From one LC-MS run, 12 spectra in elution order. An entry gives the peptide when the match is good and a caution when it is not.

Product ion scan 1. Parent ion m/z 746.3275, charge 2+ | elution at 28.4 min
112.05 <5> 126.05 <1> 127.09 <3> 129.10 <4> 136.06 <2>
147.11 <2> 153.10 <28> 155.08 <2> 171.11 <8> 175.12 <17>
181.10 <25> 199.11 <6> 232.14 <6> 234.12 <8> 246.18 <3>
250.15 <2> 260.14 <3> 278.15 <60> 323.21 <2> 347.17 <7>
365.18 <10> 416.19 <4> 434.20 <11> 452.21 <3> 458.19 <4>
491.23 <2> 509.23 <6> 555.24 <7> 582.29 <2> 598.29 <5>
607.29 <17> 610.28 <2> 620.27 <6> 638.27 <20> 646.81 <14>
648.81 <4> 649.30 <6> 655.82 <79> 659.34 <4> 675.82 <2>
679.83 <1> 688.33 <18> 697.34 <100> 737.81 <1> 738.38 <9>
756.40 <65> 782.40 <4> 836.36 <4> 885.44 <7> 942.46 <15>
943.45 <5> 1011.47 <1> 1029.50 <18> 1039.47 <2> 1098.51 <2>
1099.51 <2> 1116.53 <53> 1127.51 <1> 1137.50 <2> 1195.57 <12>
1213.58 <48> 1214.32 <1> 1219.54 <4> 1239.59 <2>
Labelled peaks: {"y1": 175.12, "y3": 347.17, "y4": 434.20, "y6": 659.34, "y7": 756.40, "y8": 885.44, "y9": 942.46, "y10": 1029.50, "y11": 1116.53, "y12": 1213.58, "y12(2+)": 607.29, "y13(2+)": 655.82, "y4-H2O": 416.19, "y7-H2O": 738.38, "y10-H2O": 1011.47, "y11-H2O": 1098.51, "y11-NH3": 1099.51, "y12-H2O": 1195.57, "y12-H2O(2+)": 598.29, "y13-H2O(2+)": 646.81, "b2-H3PO4": 181.10, "b3-H3PO4": 278.15, "b4-H3PO4": 365.18, "b5-H3PO4": 452.21, "b6-H3PO4": 509.23, "b7-H3PO4": 638.27, "b13-H3PO4(2+)": 610.28, "parent-H3PO4(2+)": 697.34, "parent-NH3(2+)": 737.81, "int PPK": 323.21, "int PSSGE": 458.19, "int PPSSGE": 555.24, "int PPKSGD": 582.29}
Plausible peptides:
1. T[Phospho]PPSSGEPPKSGDR [0.99]
Residues whose order the peaks leave open: P9-K10, G12-D13

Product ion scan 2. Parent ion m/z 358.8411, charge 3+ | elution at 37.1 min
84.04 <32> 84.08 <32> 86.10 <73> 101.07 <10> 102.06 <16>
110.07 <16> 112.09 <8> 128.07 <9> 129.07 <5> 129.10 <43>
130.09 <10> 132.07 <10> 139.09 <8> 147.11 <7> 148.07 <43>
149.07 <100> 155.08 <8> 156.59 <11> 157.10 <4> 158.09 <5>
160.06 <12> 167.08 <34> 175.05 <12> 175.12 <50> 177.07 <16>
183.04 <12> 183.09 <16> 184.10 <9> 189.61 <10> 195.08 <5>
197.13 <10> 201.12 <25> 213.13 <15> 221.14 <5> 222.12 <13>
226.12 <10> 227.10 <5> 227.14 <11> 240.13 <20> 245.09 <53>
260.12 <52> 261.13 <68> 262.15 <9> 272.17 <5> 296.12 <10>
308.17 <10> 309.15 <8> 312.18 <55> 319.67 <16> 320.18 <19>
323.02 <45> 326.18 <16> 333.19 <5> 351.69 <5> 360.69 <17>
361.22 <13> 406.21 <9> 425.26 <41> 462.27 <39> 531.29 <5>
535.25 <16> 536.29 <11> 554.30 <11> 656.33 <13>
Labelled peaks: {"y1": 175.12, "y2": 312.18, "y2(2+)": 156.59, "y3": 425.26, "y3(2+)": 213.13, "y4": 554.30, "y5(2+)": 326.18, "y1-NH3": 158.09, "y6-H3PO4(2+)": 360.69, "b2-NH3": 240.13, "a1": 101.07, "imm E-H2O": 84.04, "imm K-NH3": 84.08, "imm L/I": 86.10, "imm E": 102.06, "imm H": 110.07, "imm R-NH3": 112.09}
Plausible peptides:
1. QKS[Phospho]PEIHR [0.99]
Residues whose order the peaks leave open: Q1-S3

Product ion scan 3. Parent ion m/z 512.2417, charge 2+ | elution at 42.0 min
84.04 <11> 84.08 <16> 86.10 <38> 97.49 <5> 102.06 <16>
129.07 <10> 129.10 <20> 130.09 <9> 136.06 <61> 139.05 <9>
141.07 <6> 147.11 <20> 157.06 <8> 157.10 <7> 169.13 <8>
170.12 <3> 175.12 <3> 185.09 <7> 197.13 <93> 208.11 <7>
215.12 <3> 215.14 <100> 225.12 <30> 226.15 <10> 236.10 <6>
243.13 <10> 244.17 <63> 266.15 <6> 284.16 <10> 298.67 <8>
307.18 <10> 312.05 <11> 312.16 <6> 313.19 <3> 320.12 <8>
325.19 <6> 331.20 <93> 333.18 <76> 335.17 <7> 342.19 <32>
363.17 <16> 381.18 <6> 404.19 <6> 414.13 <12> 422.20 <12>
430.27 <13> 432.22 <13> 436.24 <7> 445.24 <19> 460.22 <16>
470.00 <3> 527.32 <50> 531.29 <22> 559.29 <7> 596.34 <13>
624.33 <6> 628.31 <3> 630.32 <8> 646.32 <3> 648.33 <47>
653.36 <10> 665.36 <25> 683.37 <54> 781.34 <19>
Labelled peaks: {"y1": 147.11, "y2": 244.17, "y3": 331.20, "y4": 430.27, "y5": 527.32, "y7": 781.34, "b2": 243.13, "y1-H2O": 129.10, "y1-NH3": 130.09, "y2-H2O": 226.15, "y3-H2O": 313.19, "y6-H3PO4": 596.34, "y6-H3PO4(2+)": 298.67, "y7-H3PO4": 683.37, "y7-H3PO4(2+)": 342.19, "b2-H2O": 225.12, "b3-H2O": 312.16, "a1": 102.06, "a2": 215.14, "int SP-CO": 157.10, "int PV-CO": 169.13, "int SP": 185.09, "int PV": 197.13, "int PVS-H2O": 266.15, "int PVS": 284.16, "imm E-H2O": 84.04, "imm K-NH3": 84.08, "imm L/I": 86.10}
Plausible peptides:
1. ELSS[Phospho]PVSPK [0.98]
Residues whose order the peaks leave open: E1-L2, S3-S4

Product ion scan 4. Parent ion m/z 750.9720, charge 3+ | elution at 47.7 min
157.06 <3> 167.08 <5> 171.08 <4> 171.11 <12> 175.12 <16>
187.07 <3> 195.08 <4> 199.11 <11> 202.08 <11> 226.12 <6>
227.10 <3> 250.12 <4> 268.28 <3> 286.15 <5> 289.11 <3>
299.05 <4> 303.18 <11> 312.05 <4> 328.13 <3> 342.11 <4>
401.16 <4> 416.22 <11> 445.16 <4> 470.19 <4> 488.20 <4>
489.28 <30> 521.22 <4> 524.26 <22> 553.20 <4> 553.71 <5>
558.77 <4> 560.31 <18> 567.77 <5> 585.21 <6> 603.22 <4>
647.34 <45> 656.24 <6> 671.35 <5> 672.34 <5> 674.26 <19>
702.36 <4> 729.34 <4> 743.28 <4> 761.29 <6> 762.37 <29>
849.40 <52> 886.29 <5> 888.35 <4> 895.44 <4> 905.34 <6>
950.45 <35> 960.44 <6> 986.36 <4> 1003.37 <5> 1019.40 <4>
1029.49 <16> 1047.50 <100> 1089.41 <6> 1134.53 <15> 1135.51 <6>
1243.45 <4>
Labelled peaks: {"y1": 175.12, "y2": 303.18, "y4": 489.28, "y5": 560.31, "y6": 647.34, "y7": 762.37, "y8": 849.40, "y9": 950.45, "y10": 1047.50, "y10(2+)": 524.26, "y11": 1134.53, "y11(2+)": 567.77, "b2": 299.05, "y2-NH3": 286.15, "y10-H2O": 1029.49, "y11-H2O(2+)": 558.77, "b4-H3PO4": 445.16, "b6-H3PO4": 603.22, "b7-H3PO4": 674.26, "b8-H3PO4": 761.29, "b10-H3PO4": 905.34, "int PT-CO": 171.11, "int PT": 199.11, "int SN": 202.08, "int SNS": 289.11, "int PTSD": 401.16, "int PTSDS": 488.20}
Plausible peptides:
1. MS[Phospho]PM[Oxidation]GTASGSNSPTSDSASVQR [0.80]
2. M[Oxidation]S[Phospho]PMGTASGSNSPTSDSASVQR [0.15]
These differ only in where the modification sits.

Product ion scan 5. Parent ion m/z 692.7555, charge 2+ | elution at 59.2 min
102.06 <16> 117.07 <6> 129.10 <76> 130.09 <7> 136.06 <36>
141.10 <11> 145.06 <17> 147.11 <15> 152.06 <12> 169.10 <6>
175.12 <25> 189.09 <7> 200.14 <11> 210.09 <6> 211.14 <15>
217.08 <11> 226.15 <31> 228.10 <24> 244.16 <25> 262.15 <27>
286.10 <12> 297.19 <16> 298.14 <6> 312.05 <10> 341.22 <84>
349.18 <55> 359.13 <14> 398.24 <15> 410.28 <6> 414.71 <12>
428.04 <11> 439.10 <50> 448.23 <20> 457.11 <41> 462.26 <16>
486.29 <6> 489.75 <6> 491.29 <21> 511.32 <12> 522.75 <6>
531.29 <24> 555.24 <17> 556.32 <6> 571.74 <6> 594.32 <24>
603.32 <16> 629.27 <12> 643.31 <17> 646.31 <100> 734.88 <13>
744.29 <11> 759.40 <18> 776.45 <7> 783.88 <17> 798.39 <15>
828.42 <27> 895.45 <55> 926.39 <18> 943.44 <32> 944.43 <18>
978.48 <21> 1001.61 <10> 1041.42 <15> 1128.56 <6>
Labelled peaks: {"y1": 175.12, "y2": 262.15, "y3": 349.18, "y4": 462.26, "y5": 629.27, "y6": 744.29, "b2": 145.06, "y5-H3PO4": 531.29, "y6-H3PO4": 646.31, "y7-H3PO4": 759.40, "y8-H3PO4": 926.39, "y9-H3PO4": 1041.42, "y10-H3PO4(2+)": 571.74, "b3-H2O": 228.10, "a2": 117.07}
Plausible peptides:
1. GSTDS[Phospho]LDS[Phospho]LSSR [0.95]
Residues whose order the peaks leave open: G1-S2, T3-L6

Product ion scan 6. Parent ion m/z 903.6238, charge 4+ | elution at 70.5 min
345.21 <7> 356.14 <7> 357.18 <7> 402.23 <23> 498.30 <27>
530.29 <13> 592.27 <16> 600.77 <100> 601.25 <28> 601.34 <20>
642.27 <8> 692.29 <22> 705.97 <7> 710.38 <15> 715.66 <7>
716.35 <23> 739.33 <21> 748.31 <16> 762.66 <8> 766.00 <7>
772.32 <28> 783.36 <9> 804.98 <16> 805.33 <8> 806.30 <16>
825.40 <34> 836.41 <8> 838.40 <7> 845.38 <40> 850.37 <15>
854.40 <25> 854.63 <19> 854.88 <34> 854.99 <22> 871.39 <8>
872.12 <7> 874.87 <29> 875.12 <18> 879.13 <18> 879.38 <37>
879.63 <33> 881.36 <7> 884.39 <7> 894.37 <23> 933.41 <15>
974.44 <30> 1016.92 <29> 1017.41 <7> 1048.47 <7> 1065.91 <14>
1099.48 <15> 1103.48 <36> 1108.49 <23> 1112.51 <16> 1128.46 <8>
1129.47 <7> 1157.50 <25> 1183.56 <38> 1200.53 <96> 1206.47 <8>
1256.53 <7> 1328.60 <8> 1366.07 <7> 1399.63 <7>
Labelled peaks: {"y3": 345.21, "y4": 402.23, "y5": 530.29, "y7": 716.35, "y9": 974.44, "y10": 1103.48, "y11": 1200.53, "y11(2+)": 600.77, "y13": 1328.60, "y14": 1399.63, "b4": 498.30, "b6": 710.38, "b7": 825.40, "b10": 1112.51, "b11": 1183.56, "b22(2+)": 1206.47, "b22-H3PO4(2+)": 1157.50, "parent-H3PO4(4+)": 879.13, "int PEE": 356.14, "parent-H3PO4(4+) isotope": 879.38, "parent-H3PO4(4+) 2nd isotope": 879.63}
Plausible peptides:
1. LLRDPDDASEAHGS[Phospho]SS[Phospho]REEAGAPEEEDAQGPTK [0.30]
2. LLRDPDDASEAHGS[Phospho]S[Phospho]SREEAGAPEEEDAQGPTK [0.30]
3. LLRDPDDASEAHGSS[Phospho]S[Phospho]REEAGAPEEEDAQGPTK [0.25]
These differ only in where the modification sits.

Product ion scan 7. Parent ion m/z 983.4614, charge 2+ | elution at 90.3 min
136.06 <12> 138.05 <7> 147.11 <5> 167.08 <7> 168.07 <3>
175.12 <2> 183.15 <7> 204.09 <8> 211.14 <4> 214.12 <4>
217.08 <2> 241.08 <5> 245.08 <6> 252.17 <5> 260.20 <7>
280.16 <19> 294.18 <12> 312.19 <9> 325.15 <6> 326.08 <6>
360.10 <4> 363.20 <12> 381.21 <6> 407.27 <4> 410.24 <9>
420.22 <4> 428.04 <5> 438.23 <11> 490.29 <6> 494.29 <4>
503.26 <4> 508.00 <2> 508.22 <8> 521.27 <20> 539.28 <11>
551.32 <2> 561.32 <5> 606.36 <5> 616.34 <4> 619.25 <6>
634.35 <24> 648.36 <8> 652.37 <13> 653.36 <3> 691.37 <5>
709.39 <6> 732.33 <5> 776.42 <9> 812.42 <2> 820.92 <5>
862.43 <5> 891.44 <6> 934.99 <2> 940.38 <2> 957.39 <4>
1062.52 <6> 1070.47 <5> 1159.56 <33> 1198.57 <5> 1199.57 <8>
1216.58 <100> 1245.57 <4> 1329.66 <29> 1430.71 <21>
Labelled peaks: {"y1": 147.11, "y2": 260.20, "y4": 490.29, "y5": 561.32, "y6": 648.36, "y7": 776.42, "y8": 891.44, "y10": 1062.52, "y11": 1159.56, "y12": 1216.58, "y13": 1329.66, "y14": 1430.71, "y16(2+)": 820.92, "b3": 326.08, "y12-H2O": 1198.57, "b4-H3PO4": 325.15, "b5-H3PO4": 438.23, "b6-H3PO4": 539.28, "b6-H2O": 619.25, "b7-H3PO4": 652.37, "b7-H2O": 732.33, "b8-H3PO4": 709.39, "int PL-CO": 183.15, "int PL": 211.14, "int PLT-H2O": 294.18, "int PLT": 312.19}
Plausible peptides:
1. TGS[Phospho]PLTIGPGNDQSATEIK [0.85]
2. T[Phospho]GSPLTIGPGNDQSATEIK [0.10]
These differ only in where the modification sits.
Residues whose order the peaks leave open: T1-S3, P4-L5, G10-N11, T16-E17

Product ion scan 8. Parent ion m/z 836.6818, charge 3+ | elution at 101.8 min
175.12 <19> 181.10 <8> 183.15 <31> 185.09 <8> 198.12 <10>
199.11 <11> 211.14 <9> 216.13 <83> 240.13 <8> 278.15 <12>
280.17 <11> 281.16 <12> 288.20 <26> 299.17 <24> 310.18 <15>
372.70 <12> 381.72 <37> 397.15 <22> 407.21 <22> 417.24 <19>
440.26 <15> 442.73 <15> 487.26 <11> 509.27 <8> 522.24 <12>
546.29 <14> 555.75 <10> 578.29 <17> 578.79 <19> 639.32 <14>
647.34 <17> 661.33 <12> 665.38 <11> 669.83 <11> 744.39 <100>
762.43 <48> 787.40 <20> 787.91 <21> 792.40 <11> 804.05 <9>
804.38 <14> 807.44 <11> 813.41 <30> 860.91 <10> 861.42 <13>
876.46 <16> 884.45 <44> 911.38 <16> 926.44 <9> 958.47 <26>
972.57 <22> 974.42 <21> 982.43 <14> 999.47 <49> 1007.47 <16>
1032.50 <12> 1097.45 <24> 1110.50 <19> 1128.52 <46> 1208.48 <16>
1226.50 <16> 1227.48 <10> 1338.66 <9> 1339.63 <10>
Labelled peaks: {"y1": 175.12, "y4": 440.26, "y6": 665.38, "y7": 762.43, "y7(2+)": 381.72, "y9": 972.57}
Plausible peptides:
1. HDYVEDSS[Phospho]EGGLS[Phospho]PLPPQPPAR [0.25]
2. HDYVEDS[Phospho]SEGGLS[Phospho]PLPPQPPAR [0.25]
3. HDY[Phospho]VEDSSEGGLS[Phospho]PLPPQPPAR [0.05]
These differ only in where the modification sits.

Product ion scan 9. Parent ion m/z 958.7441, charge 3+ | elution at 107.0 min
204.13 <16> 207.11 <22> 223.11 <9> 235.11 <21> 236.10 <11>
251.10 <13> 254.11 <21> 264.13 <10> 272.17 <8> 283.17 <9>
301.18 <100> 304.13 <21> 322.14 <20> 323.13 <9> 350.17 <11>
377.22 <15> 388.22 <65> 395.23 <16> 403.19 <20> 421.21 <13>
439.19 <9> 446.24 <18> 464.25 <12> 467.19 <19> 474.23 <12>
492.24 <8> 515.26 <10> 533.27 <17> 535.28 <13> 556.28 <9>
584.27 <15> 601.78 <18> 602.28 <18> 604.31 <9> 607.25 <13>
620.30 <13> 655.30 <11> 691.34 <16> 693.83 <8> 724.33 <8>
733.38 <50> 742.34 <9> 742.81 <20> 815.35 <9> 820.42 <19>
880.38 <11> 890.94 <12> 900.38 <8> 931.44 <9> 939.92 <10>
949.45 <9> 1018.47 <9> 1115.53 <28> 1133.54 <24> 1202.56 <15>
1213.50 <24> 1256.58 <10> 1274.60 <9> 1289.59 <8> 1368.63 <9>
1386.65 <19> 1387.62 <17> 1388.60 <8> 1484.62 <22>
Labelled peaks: {"y2": 204.13, "y3": 301.18, "y4": 388.22, "y5": 535.28, "y7": 733.38, "y8": 820.42, "y9": 949.45, "y11": 1213.50, "y11(2+)": 607.25, "y14": 1484.62, "y14(2+)": 742.81, "y18(2+)": 939.92, "b2": 235.11, "b3": 322.14, "b5": 584.27, "b6": 655.30, "b7": 742.34, "y3-H2O": 283.17, "y9-H2O": 931.44, "y10-H3PO4": 1018.47, "y11-H3PO4": 1115.53, "y12-H3PO4": 1202.56, "y12-H3PO4(2+)": 601.78, "y13-H3PO4": 1289.59, "y14-H3PO4": 1386.65, "y14-H3PO4(2+)": 693.83, "y18-H3PO4(2+)": 890.94, "b3-H2O": 304.13, "b4-H2O": 467.19, "b7-H2O": 724.33, "a2": 207.11, "a5": 556.28, "int YS-CO": 223.11, "int YS": 251.10, "int SYV": 350.17, "int PPLS": 395.23, "int SYVA": 421.21, "y12-H3PO4(2+) isotope": 602.28}
Plausible peptides:
1. AYSYVASSS[Phospho]PPLSPSSPS[Phospho]ESPTFSPGK [0.65]
2. AYSYVASS[Phospho]SPPLSPSSPS[Phospho]ESPTFSPGK [0.10]
3. AYSYVASSS[Phospho]PPLSPSSPSES[Phospho]PTFSPGK [0.10]
4. AYSYVASSS[Phospho]PPLSPSS[Phospho]PSESPTFSPGK [0.05]
These differ only in where the modification sits.

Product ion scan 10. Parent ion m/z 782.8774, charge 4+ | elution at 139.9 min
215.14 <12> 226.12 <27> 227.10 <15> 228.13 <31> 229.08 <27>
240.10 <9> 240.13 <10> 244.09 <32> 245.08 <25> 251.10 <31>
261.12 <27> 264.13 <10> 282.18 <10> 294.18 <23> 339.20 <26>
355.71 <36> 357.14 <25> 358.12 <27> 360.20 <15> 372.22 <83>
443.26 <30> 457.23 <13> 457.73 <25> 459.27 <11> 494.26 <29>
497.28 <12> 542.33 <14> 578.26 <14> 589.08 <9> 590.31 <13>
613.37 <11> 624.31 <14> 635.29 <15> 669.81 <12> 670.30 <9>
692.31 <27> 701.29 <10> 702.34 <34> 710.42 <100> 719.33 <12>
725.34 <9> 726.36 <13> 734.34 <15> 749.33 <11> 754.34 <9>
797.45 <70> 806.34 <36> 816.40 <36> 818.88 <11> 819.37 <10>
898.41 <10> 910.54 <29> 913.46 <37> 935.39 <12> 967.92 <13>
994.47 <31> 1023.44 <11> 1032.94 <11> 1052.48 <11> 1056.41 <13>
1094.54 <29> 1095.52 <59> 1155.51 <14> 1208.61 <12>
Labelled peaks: {"y3": 372.22, "y4": 443.26, "y5": 542.33, "y6": 613.37, "y7": 710.42, "y7(2+)": 355.71, "y8": 797.45, "y9": 910.54, "b11(2+)": 635.29, "int PAL": 282.18, "int PAVA": 339.20}
Plausible peptides:
1. NSFSFSDEKLNS[Phospho]PTDSTPALLSPAVAPQK [0.50]
2. NSFSFSDEKLNSPTDST[Phospho]PALLSPAVAPQK [0.15]
3. NSFSFSDEKLNSPTDS[Phospho]TPALLSPAVAPQK [0.10]
4. NSFS[Phospho]FSDEKLNSPTDSTPALLSPAVAPQK [0.05]
These differ only in where the modification sits.

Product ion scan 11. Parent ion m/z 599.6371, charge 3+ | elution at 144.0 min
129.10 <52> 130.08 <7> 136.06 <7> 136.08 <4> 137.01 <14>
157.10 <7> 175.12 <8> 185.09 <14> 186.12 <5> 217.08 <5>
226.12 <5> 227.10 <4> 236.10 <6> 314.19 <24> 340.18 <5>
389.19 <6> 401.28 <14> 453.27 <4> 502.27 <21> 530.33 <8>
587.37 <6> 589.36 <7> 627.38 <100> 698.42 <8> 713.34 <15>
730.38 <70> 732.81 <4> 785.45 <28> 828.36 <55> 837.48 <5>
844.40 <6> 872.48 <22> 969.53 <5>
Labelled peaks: {"y1": 175.12, "y3": 401.28, "y4": 530.33, "y5": 627.38, "y5(2+)": 314.19, "y6": 698.42, "y7": 785.45, "y8": 872.48, "y9": 969.53, "b5": 713.34, "b6": 828.36, "b3-H3PO4": 389.19, "b4-H3PO4": 502.27, "b6-H3PO4": 730.38, "int PS-CO": 157.10, "int PS": 185.09, "int PE": 227.10, "int PEL": 340.18, "int PELL": 453.27, "imm Y": 136.08}
Plausible peptides:
1. RYS[Phospho]LIDPSSAPELLR [0.99]
Residues whose order the peaks leave open: R1-I5

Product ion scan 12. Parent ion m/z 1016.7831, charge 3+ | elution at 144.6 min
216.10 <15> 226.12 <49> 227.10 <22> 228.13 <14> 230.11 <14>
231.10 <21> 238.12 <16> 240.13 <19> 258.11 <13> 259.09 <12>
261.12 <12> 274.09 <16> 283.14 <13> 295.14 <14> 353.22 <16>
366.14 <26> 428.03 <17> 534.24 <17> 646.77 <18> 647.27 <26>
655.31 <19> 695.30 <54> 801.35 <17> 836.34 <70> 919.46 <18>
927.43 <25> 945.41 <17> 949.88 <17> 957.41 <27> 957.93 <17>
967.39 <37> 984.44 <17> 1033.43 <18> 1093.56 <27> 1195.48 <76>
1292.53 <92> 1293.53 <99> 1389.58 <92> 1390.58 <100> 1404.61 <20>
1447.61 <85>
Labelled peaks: {"y4": 534.24, "y7": 836.34, "y8": 967.39, "y10": 1195.48, "y11": 1292.53, "y11(2+)": 646.77, "y12": 1389.58, "y12(2+)": 695.30, "int PAG": 226.12, "int AGT": 230.11, "int APA": 240.13, "int QGP": 283.14, "y11(2+) isotope": 647.27, "y11 isotope": 1293.53, "y12 isotope": 1390.58}
Plausible peptides:
1. GAINM[Oxidation]GDAFSPAPAGTQGPPPMMGMNMNNR [0.60]

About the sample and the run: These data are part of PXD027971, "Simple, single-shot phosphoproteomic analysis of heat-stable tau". Species in the dataset: Macaca mulatta and Rattus norvegicus. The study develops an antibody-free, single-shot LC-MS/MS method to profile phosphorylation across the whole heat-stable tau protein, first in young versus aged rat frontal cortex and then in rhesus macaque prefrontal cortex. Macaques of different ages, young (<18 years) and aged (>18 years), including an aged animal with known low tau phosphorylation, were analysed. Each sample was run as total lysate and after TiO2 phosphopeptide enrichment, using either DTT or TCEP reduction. Recorded for this sample: material: dorsolateral prefrontal cortex; time: 15.5 years of age; age group: young; extract: heat-stable fraction, TiO2 phosphopeptide enrichment. Cleaved with trypsin. Source instrument: Q Exactive.